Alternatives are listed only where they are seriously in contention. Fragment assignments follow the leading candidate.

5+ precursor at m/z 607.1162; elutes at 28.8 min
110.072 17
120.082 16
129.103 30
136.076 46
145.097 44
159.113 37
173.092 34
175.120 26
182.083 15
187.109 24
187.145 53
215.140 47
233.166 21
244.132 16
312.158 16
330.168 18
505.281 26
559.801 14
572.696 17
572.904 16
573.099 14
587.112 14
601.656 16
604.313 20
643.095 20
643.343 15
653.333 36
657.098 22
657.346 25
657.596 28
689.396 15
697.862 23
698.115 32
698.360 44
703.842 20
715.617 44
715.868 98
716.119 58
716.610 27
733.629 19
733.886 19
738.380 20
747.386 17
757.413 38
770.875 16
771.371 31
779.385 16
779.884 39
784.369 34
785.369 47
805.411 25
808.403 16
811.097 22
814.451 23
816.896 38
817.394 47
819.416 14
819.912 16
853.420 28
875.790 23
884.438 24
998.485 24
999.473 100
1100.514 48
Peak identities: {"immonium H": 110.072, "immonium F": 120.082, "immonium Y": 136.076, "a2": 145.097, "b2": 173.092, "y1": 175.120, "b3": 244.132, "y12 3+": 505.281, "y24 5+": 572.696, "y16 3+": 657.346, "y12 2+": 757.413, "b15 2+": 808.403, "y20 3+": 811.097, "y22 3+": 875.790}
Leading candidate: TAAYGHFGRTDIDLPWERTDKAEILR (0.90)
Elemental formula: C135H207N39O41; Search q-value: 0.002; From protein: S-adenosylmethionine synthase (metK, A0A1M6I210); Order taken from the database: T1-A2, G5-H6, F7-T10, D11-L14, W16-L25

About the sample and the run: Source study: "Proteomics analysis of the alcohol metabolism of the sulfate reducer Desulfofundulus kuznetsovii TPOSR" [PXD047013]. The sample derives from Desulfofundulus sp. TPOSR. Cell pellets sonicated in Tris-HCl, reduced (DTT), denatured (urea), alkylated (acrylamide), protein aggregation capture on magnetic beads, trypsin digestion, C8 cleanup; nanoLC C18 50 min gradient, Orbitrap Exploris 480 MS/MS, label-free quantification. Sample details: strain: TPOSR (DSM 110707); genome: GCF_011393055.1; material: cells; treatment: lactate (20 mM) as electron donor; time: mid-exponential phase. Protein digestion was performed with trypsin. The peptide ions were fragmented by HCD; the mass spectrometer was Orbitrap Exploris 480.